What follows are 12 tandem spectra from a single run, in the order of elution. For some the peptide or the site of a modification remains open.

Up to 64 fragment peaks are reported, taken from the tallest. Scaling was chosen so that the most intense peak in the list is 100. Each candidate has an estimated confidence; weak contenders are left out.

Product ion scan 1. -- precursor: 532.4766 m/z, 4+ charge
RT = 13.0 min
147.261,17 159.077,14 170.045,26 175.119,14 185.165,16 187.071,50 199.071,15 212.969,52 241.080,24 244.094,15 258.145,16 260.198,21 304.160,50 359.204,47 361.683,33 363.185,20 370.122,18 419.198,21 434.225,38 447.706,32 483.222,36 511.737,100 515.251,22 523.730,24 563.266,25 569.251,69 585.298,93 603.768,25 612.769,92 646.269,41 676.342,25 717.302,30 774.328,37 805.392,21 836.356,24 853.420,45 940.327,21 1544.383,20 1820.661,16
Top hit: KDESEGAGESDGAGDHPEPSR
Est. probability: 99%
Other possibilities: none
Elemental formula: C83H127N27O39
Calculated monoisotopic mass: 2125.8784 Da
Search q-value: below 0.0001
Protein's organism: Bos taurus
Measured neutral mass: 2125.877 Da
Residues the ladder does not order: K1-G6, P17-E18, P19-S20
Assigned peaks:
internal EG-CO 159.077
y1 175.119
internal EG 187.071
internal DGA 244.094
y3 359.204
y6++ 361.683
y7++ 419.198
y8++ 447.706
y9++ 483.222
y10++ 511.737
y11++ 569.251
y5 585.298
y12++ 612.769
b6 646.269
b7 717.302
b8 774.328
Further peaks fit a co-eluting peptide: EEELEASEK (2+, m/z 532.24): y3 363.185, y4 434.225, y5 563.266, y7 805.392

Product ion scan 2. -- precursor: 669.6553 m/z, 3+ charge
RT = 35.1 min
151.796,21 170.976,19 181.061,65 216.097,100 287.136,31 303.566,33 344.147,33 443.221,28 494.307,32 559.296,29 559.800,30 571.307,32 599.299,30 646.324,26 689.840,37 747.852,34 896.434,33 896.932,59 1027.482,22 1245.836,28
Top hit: SQANLDSC[Propionamide]PFHNQPHLK
Est. probability: 90%
Other possibilities: none
Elemental formula: C86H131N27O27S
Calculated monoisotopic mass: 2005.9428 Da
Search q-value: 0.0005
Protein's organism: Bos taurus
Measured neutral mass: 2005.944 Da
Residues the ladder does not order: S1-Q2, N4-D6, P9-Q13, P14-K17
Assigned peaks:
b2 216.097
b3 287.136
y4 494.307
y9++ 559.296
y9++ isotope 559.800
y10++ 646.324
y11++ 689.840
y15++ 896.434
y15++ isotope 896.932

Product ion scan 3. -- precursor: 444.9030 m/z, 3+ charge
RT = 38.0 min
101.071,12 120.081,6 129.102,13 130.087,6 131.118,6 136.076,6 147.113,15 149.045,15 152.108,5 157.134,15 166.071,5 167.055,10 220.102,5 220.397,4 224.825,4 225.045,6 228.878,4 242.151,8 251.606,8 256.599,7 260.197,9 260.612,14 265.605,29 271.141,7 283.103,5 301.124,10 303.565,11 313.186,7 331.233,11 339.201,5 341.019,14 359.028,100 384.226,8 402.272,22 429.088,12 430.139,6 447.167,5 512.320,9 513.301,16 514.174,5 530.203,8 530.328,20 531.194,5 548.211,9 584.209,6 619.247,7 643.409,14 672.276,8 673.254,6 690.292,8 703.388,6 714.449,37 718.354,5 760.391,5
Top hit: QGNM[Oxidation]TAALQAALK
Est. probability: 99%
Other possibilities: none
Elemental formula: C55H97N17O19S
Calculated monoisotopic mass: 1331.6867 Da
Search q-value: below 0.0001
Protein's organism: Bos taurus
Measured neutral mass: 1331.687 Da
Residues the ladder does not order: Q1-M4
Assigned peaks:
a1 101.071
y1-H2O 129.102
y1-NH3 130.087
y1 147.113
y2 260.197
internal QAA 271.141
b3-NH3 283.103
internal ALQ 313.186
y3 331.233
internal AALQ 384.226
y4 402.272
b4-NH3 430.139
b4 447.167
y5-NH3 513.301
b5-H2O 530.203
y5 530.328
b5-NH3 531.194
b5 548.211
b6 619.247
y6 643.409
b7-H2O 672.276
b7-NH3 673.254
b7 690.292
y7 714.449

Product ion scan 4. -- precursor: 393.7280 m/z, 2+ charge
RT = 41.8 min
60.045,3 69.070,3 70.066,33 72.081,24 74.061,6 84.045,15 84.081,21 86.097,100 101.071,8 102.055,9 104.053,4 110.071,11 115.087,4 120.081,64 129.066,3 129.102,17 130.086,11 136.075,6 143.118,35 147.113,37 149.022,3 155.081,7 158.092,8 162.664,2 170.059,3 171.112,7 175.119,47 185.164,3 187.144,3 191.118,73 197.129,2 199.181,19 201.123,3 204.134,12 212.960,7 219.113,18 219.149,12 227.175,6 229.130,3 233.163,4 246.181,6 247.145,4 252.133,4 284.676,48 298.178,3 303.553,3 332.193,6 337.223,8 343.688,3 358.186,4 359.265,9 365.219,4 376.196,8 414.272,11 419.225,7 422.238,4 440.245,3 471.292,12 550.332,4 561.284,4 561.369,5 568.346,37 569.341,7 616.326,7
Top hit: AFPGPLGK
Est. probability: 98%
Other possibilities: none
Elemental formula: C38H59N9O9
Calculated monoisotopic mass: 785.4436 Da
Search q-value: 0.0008
Protein's organism: Bos taurus
Measured neutral mass: 785.441 Da
Residues the ladder does not order: A1-F2, P5-L6
Assigned peaks:
imm P 70.066
imm K-NH3 84.081
imm L/I 86.097
imm F 120.081
y1-H2O 129.102
y1-NH3 130.086
internal LG-CO 143.118
y1 147.113
internal PG 155.081
internal LG 171.112
a2 191.118
y2 204.134
b2 219.113
internal PGP 252.133
y6++ 284.676
internal PGPL 365.219
y4 414.272
internal PGPLG 422.238
y5 471.292
y6 568.346

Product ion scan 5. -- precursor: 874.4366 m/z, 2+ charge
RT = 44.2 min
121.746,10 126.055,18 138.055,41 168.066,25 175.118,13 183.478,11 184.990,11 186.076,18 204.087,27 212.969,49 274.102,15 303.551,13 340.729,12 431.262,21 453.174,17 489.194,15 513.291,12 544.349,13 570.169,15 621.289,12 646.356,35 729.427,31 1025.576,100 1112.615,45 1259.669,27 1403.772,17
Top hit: SADAGSFSPAQGQIGGAVK
Est. probability: 90%
Other possibilities: none
Elemental formula: C74H118N22O27
Calculated monoisotopic mass: 1746.8537 Da
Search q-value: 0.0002
Protein's organism: Bos taurus
Measured neutral mass: 1746.859 Da
Residues the ladder does not order: S1-D3, A4-S6, P9-Q11, G12-Q13, G15-K19
Assigned peaks:
b3 274.102
y5 431.262
b6 489.194
y11++ 513.291
y6 544.349
y8 729.427
y11 1025.576
y12 1112.615
y13 1259.669

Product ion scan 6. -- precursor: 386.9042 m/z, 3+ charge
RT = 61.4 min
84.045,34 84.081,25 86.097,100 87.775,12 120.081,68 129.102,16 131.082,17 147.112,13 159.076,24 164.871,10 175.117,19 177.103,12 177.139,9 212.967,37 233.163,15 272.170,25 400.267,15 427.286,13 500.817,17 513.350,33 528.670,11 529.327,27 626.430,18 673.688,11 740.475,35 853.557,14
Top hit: TGFLNLIKPR
Est. probability: 99%
Other possibilities: none
Elemental formula: C54H91N15O13
Calculated monoisotopic mass: 1157.6921 Da
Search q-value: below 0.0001
Protein's organism: Bos taurus
Measured neutral mass: 1157.691 Da
Residues the ladder does not order: none
Assigned peaks:
imm K-NH3 84.081
imm L/I 86.097
imm F 120.081
a2 131.082
b2 159.076
y1 175.117
y2 272.170
y3 400.267
y7++ 427.286
y8++ 500.817
y4 513.350
y9++ 529.327
y5 626.430
y6 740.475
y7 853.557

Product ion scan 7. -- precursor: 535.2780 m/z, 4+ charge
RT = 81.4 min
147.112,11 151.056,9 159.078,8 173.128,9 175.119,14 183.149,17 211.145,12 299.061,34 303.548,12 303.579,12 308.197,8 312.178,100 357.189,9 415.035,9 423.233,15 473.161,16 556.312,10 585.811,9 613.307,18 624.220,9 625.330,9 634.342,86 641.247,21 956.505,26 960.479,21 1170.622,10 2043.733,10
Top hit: NNEDVSVIPPLFTVSVDHR
Est. probability: 90%
Other possibilities: none
Elemental formula: C94H148N26O31
Calculated monoisotopic mass: 2137.0804 Da
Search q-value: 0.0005
Protein's organism: Bos taurus
Measured neutral mass: 2137.083 Da
Residues the ladder does not order: N1-D4, V5-I8, P10-L11, F12-V14, S15-D17
Assigned peaks:
y1 175.119
internal IP-CO 183.149
internal IP 211.145
internal IPP 308.197
y2 312.178
y11+++ 423.233
b4 473.161
internal PPLFT 556.312
y10++ 585.811
y5 613.307
y11-H2O++ 625.330
y11++ 634.342
b6-H2O 641.247
y8 960.479
y10 1170.622

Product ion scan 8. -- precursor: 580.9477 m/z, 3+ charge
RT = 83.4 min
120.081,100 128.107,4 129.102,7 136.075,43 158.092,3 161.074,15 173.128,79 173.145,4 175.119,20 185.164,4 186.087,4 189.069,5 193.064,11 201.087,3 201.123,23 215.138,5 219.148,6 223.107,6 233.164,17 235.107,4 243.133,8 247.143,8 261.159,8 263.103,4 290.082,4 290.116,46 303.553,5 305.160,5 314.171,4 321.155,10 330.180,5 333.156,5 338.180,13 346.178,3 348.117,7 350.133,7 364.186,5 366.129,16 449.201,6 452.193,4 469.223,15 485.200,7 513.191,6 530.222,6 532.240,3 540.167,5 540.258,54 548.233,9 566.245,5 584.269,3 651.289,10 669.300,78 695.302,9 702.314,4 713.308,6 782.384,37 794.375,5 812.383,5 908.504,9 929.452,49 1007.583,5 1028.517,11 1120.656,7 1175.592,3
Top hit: SIYSDFVFLEAMYR
Est. probability: 99%
Other possibilities: none
Elemental formula: C82H117N17O23S
Calculated monoisotopic mass: 1739.8229 Da
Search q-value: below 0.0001
Protein's organism: Bos taurus
Measured neutral mass: 1739.821 Da
Residues the ladder does not order: S1-I2, S4-D5
Assigned peaks:
imm F 120.081
imm Y 136.075
y1-NH3 158.092
a2 173.128
y1 175.119
internal EA 201.087
b2 201.123
internal LE-CO 215.138
internal FV-CO 219.148
internal FL-CO 233.164
internal DF-CO 235.107
internal LE 243.133
internal FV 247.143
internal FL 261.159
internal DF 263.103
internal LEA 314.171
y2-NH3 321.155
y2 338.180
b3-H2O 346.178
internal YSD-H2O 348.117
internal SDF 350.133
b3 364.186
internal YSD 366.129
internal SDFV 449.201
y3-NH3 452.193
y3 469.223
y4 540.258
b5-H2O 548.233
b5 566.245
y5-H2O 651.289
y5 669.300
b6-H2O 695.302
b6 713.308
y6 782.384
b7-H2O 794.375
b7 812.383
y7 929.452
y8 1028.517
y9 1175.592

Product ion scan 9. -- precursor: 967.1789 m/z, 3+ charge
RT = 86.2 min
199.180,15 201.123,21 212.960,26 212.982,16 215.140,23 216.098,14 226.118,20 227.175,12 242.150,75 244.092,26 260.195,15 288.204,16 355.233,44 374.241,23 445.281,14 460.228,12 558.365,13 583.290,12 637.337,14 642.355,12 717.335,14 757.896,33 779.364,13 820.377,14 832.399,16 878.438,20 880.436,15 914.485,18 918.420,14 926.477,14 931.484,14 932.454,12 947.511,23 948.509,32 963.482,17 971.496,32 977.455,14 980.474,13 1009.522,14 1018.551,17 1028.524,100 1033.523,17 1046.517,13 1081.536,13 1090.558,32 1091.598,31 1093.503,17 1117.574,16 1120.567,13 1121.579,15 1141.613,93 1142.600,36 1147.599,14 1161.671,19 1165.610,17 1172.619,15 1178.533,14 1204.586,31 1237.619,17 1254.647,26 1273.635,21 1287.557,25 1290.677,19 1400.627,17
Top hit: IQLISNM[Oxidation]LDKVNEMIIGGGMAFTFLK
Est. probability: 60%
Other possibilities: IQLISNMLDKVNEM[Oxidation]IIGGGMAFTFLK - 30%
Protein's organism: Bos taurus
Measured neutral mass: 2898.515 Da
Assigned peaks under the best match:
b2 242.150
y2 260.195
b3 355.233
b13++ 757.896
y8 914.485
y9 971.496
y10 1028.524
y11 1141.613
b10 1172.619

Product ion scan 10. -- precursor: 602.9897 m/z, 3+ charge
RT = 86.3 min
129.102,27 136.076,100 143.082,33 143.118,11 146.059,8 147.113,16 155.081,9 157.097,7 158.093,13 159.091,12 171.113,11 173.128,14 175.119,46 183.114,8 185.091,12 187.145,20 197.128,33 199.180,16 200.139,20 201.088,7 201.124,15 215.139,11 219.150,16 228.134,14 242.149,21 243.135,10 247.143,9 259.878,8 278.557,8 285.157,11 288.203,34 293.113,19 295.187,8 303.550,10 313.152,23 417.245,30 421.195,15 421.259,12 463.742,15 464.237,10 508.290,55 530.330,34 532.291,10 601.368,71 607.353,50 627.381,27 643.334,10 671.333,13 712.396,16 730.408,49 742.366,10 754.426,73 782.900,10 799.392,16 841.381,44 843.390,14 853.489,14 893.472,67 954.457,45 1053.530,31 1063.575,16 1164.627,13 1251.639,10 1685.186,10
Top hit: FGVEHGVDIVFVSFVR
Est. probability: 90%
Other possibilities: none
Elemental formula: C86H127N21O22
Calculated monoisotopic mass: 1805.9465 Da
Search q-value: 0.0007
Protein's organism: Bos taurus
Measured neutral mass: 1805.947 Da
Residues the ladder does not order: F1-D8, F14-V15
Assigned peaks:
y1-NH3 158.093
y1 175.119
b8++ 421.195
y3 421.259
y4 508.290
y9-H2O++ 532.291
y5 607.353
y6 754.426
b8 841.381
y7 853.489
b9 954.457
b10 1053.530
y9-H2O 1063.575
Further peaks fit a co-eluting peptide: AAVPSGASTGIYEALELR (3+, m/z 602.32): b2 143.082, b3 242.149, y2 288.203, y3 417.245, y4 530.330, y5 601.368, y6 730.408, b10 799.392, y7 893.472, y10 1164.627

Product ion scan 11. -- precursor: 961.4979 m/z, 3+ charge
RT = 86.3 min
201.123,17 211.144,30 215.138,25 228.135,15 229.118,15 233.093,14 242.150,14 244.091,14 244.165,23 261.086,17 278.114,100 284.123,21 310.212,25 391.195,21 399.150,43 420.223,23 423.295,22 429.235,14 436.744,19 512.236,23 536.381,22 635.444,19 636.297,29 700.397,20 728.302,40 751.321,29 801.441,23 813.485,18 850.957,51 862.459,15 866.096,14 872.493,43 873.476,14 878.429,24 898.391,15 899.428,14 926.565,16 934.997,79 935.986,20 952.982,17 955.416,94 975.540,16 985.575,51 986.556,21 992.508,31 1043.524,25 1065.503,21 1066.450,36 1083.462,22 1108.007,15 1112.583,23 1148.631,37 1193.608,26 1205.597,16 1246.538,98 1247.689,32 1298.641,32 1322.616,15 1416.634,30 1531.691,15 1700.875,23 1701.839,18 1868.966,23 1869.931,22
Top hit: YNLPIVLLVVNNNGIYQGFDTDSWK
Est. probability: 99%
Other possibilities: none
Elemental formula: C134H200N32O39
Calculated monoisotopic mass: 2881.4650 Da
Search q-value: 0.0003
Protein's organism: Bos taurus
Measured neutral mass: 2881.472 Da
Residues the ladder does not order: Y1-N2, P4-V6, V9-N13, G14-I15, T21-D22, S23-K25
Assigned peaks:
b2-NH3 261.086
b2 278.114
internal PIV 310.212
b3 391.195
y3 420.223
internal LPIV 423.295
internal PIVLL 536.381
internal PIVLLV 635.444
y5 636.297
b6 700.397
y6 751.321
b7 813.485
y7 898.391
b8 926.565
y8 955.416
y9-NH3 1066.450
y9 1083.462
y10 1246.538
y12 1416.634

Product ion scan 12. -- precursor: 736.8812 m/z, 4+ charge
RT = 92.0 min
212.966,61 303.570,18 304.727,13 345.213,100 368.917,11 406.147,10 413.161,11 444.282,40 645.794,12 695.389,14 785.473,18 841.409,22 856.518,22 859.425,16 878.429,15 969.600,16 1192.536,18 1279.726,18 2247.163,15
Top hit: TPDTPFSLFEGMAGTIYFLADLLVPTK
Est. probability: 90%
Other possibilities: none
Elemental formula: C139H210N28O40S
Calculated monoisotopic mass: 2943.4980 Da
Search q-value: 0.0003
Protein's organism: Bos taurus
Measured neutral mass: 2943.496 Da
Residues the ladder does not order: T1-L8, F9-G11, M12-I16, Y17-F18, D21-L23, P25-K27
Assigned peaks:
y3 345.213
y4 444.282
y7 785.473
b8-H2O 841.409
y8 856.518
b8 859.425
y9 969.600
b11 1192.536
y11 1279.726

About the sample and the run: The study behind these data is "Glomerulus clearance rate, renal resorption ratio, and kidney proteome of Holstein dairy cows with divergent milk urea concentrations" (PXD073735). The sample under study is from Bos taurus. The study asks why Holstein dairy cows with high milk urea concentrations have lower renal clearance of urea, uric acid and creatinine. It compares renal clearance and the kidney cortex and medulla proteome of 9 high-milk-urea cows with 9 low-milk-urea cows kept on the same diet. Conditions of this sample: strain: German Holstein; material: kidney cortex and medulla; medium: total mixed ration, 15% crude protein. Proteins were cut into peptides with trypsin. Instrument: Q Exactive HF.